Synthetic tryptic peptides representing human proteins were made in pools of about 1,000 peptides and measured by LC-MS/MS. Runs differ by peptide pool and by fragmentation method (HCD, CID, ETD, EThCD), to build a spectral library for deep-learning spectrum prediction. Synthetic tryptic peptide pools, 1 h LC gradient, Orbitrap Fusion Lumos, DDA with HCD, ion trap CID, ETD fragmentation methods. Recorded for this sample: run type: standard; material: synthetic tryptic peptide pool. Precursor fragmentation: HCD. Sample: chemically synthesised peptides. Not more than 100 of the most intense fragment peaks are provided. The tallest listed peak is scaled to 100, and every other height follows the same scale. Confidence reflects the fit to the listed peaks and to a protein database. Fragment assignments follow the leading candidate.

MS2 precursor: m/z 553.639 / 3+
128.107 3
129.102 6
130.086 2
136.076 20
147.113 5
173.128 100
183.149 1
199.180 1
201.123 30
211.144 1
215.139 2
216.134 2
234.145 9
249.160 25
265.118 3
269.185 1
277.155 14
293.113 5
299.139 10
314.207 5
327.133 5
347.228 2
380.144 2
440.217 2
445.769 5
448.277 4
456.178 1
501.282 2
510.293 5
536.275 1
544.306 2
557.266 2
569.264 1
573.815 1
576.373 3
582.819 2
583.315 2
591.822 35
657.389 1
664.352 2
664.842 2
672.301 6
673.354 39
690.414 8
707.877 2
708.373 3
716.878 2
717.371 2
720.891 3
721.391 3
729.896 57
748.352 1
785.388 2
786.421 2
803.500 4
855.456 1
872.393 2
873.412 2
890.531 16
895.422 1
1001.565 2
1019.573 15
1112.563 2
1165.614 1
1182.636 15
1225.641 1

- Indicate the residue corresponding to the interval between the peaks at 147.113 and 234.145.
  Difference 87.032, in line with serine (S) (residue mass 87.032).

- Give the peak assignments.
  147.113 y1 +K | 234.145 y2 +S | 347.228 y3 +L | 448.277 y4 +T | 576.373 y5 +K | 690.414 y6 +N | 803.500 y7 +L | 890.531 y8 +S | 445.769 y8^2 | 1019.573 y9 +E | 510.293 y9^2 | 1182.636 y10 +Y | 591.822 y10^2 | 673.354 y11^2 +Y | 729.896 y12^2 +L | 201.123 b2 +SI | 314.207 b3 +L | 129.102 y1-18 | 130.086 y1-17 | 216.134 y2-18 | 1001.565 y9-18 | 501.282 y9-18^2 | 1165.614 y10-17 | 582.819 y10-18^2 | 583.315 y10-17^2 | 664.352 y11-18^2 | 664.842 y11-17^2 | 720.891 y12-18^2 | 173.128 a2 | 215.139 int TL | 249.160 int LY-28 | 265.118 int YE-28 | 277.155 int LY | 293.113 int YE | 299.139 int YY-28 | 327.133 int YY | 380.144 int YES | 440.217 int LYY | 456.178 int YYE | 569.264 int LYYE | 136.076 Imm-Y | 721.391 y12-18^2 isotope

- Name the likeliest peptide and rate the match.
  SILYYESLNKTLSK [0.99]

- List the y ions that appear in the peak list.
  y1, y2, y3, y4, y5, y6, y7, y8, y9, y10, y11 and y12.

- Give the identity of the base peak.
  The peak at m/z 173.128 is assigned to a2, which represents the first 2 residues (SI), charge 1+, minus CO.

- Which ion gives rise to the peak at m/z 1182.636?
  Assignment for m/z 1182.636: y10, i.e. the last 10 residues (YESLNKTLSK), charge 1+.